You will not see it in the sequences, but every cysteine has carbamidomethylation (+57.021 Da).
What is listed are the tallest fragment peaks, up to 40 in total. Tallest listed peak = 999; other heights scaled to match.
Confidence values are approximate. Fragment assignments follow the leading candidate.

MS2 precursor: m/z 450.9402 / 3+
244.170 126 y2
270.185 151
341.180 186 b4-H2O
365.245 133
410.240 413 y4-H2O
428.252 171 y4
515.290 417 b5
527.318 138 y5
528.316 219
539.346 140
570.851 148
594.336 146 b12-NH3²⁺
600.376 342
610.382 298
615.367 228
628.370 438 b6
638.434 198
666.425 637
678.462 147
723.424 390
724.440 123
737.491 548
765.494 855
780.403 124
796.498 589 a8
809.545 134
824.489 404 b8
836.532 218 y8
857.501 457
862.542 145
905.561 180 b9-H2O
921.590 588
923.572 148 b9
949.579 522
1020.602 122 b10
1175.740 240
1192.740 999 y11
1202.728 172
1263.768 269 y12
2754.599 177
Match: SASIRIPVVPSPK (near certain)
PTMs: none | Mass error: -3.2 ppm | Intensity explained: 41% | Measured neutral mass: 1349.799 Da

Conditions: Digest: trypsin. Measured on timsTOF Pro.